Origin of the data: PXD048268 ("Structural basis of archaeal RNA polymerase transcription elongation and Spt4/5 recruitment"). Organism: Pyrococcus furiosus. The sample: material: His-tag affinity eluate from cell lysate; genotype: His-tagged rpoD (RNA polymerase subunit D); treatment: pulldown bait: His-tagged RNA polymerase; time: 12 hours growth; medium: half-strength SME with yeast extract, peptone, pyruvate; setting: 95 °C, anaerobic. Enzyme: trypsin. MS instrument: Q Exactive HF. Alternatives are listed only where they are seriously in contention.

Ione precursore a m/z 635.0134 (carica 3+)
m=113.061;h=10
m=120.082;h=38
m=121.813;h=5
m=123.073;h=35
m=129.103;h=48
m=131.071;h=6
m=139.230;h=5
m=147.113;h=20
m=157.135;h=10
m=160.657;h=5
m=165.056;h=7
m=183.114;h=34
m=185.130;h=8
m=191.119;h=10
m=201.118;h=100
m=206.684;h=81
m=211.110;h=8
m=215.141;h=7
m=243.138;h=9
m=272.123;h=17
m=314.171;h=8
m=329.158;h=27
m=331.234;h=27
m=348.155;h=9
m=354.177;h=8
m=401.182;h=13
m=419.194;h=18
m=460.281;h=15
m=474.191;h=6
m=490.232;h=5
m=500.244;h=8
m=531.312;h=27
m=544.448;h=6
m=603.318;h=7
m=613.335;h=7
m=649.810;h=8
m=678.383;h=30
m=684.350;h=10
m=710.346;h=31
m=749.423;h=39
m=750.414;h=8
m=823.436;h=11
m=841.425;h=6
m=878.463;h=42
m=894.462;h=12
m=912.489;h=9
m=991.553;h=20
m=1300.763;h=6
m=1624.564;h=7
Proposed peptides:
#1 EVGGKEQLAIEAFAEALK	confident
Formula: C85H139N21O28
Error: +4.5 ppm
Explained intensity: 49%
Backbone bonds with an ion: 8 of 17
Identified fragments: y1-H2O (129.10); y8 (878.46); y7 (749.42); Imm-F (120.08); b7-H2O (710.35); y6 (678.38); y5 (531.31); y3 (331.23); y9 (991.55); y1 (147.11); internal-EAFA (419.19); internal-AEA (272.12); y4 (460.28); b9-H2O (894.46); b8-H2O (823.44); b9 (912.49); internal-EAF (348.16); b2-H2O (211.11); internal-AIE (314.17); b12++ (613.34)